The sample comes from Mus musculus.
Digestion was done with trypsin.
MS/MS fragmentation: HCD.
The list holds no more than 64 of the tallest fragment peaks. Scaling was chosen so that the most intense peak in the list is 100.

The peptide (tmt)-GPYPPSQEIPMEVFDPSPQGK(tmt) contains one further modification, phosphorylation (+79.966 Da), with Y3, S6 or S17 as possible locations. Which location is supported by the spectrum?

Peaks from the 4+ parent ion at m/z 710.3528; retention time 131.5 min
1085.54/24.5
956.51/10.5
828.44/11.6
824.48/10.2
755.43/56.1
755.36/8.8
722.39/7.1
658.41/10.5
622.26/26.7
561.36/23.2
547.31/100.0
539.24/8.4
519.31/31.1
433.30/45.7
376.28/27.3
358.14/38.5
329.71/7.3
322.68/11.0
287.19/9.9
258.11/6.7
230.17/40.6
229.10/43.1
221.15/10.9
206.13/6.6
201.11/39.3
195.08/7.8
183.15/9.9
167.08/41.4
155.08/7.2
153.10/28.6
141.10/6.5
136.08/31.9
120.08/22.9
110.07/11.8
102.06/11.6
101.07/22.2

b7 at 956.51 and b8 at 1085.54 can be explained by S17 but not by S6. b3 at 547.31, b7 at 956.51 and b8 at 1085.54 can be explained by S17 but not by Y3. It is on S17, making the peptide (tmt)-GPYPPSQEIPMEVFDPS(ph)PQGK(tmt).

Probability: 0.99
Annotation:
101.07 → immonium Q
102.06 → immonium E
120.08 → immonium F
136.08 → immonium Y
201.11 → internal PM-CO
229.10 → internal PM
230.17 → intact tag
258.11 → internal QE
287.19 → b1
329.71 → y4(2+)
358.14 → internal PME
376.28 → y1
433.30 → y2
519.31 → a3
539.24 → internal PPSQE
547.31 → b3
561.36 → y3
658.41 → y4
824.48 → y6-H3PO4
828.44 → b6
956.51 → b7
1085.54 → b8